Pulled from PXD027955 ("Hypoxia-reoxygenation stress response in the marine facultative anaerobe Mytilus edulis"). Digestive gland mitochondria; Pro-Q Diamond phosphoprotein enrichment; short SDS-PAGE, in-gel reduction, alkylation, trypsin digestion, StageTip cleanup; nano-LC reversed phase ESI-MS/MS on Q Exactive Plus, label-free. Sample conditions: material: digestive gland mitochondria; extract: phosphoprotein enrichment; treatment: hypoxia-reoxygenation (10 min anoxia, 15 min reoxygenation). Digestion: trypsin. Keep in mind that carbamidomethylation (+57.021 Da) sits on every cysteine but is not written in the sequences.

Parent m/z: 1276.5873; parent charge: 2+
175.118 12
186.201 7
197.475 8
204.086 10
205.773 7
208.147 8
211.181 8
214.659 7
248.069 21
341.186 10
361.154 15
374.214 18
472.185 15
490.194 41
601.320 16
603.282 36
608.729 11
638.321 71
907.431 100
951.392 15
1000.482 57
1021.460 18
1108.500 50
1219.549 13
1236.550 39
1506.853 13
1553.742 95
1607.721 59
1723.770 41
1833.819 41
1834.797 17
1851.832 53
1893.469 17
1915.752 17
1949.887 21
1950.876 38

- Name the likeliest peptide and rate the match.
  * SCIELVQDSGNLQSNPGDTYAQR - 99%

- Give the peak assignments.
  175.118 is y1+, 374.214 is y3+, 638.321 is y5+, 907.431 is y8+, 1021.460 is y9+, 1108.500 is y10+, 1236.550 is y11+, 1607.721 is y15+, 1949.887 is y18+, 248.069 is b2+, 361.154 is b3+, 490.194 is b4+, 603.282 is b5+, 1219.549 is y11-NH3+, 1833.819 is y17-NH3+, 472.185 is b4-H2O+, 1950.876 is y18+ isotope

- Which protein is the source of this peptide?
  TLN (MEDL_3170, A0A8S3PY79), residues 310 to 332.

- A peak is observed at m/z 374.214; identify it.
  The signal at m/z 374.214 is annotated y3+: the last 3 residues (AQR), charge 1+.

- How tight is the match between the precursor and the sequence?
  Since the calculated m/z is 1276.5877, the error works out to -0.3 ppm.

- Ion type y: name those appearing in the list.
  y1, y3, y5, y8, y9, y10, y11, y15 and y18.